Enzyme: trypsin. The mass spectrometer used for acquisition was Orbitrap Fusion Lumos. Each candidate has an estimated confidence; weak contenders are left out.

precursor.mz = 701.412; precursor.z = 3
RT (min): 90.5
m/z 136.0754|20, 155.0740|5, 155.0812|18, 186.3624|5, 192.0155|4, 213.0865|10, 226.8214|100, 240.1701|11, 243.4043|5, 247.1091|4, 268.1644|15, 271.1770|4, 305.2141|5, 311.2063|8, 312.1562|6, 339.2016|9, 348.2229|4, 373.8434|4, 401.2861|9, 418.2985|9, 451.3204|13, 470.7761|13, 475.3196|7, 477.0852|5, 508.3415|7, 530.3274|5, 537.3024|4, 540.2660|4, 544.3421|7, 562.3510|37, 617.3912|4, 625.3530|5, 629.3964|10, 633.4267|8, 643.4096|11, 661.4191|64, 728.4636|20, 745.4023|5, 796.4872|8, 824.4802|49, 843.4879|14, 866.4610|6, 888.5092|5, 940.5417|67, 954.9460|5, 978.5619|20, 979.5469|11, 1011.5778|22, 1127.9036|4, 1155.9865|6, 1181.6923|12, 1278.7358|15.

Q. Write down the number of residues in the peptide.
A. Peptide length = 17 residues.

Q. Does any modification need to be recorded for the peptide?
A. Yes, this peptide has a TMTpro tag on the N-terminus.

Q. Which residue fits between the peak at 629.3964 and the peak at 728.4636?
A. Subtraction gives 99.0672, which matches the residue mass of valine (V) (99.0684).

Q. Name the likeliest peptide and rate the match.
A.
- [TMTpro]-LGSVYPGIAPDVVEILR [confident]

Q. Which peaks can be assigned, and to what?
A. 136.0754 is Y immonium, 155.0812 is int PG, 213.0865 is int PD, 268.1644 is int PGI, 271.1770 is y2-NH3, 305.2141 is tag ion, 312.1562 is int PDV, 339.2016 is int PGIA, 401.2861 is y3, 418.2985 is b1, 470.7761 is y8 2+, 475.3196 is b2, 530.3274 is y4, 540.2660 is int PDVVE, 544.3421 is b3-H2O, 562.3510 is b3, 629.3964 is y5, 633.4267 is a4, 643.4096 is b4-H2O, 661.4191 is b4, 728.4636 is y6, 796.4872 is a5, 824.4802 is b5, 843.4879 is y7, 940.5417 is y8, 978.5619 is b7, 1011.5778 is y9, 1181.6923 is y11, 1278.7358 is y12

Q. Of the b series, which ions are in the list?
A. b1, b2, b3, b4, b5 and b7.

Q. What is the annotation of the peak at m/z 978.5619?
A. m/z 978.5619 = b7; the first 7 residues (LGSVYPG), charge 1+.

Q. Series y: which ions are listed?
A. y3, y4, y5, y6, y7, y8, y9, y11 and y12.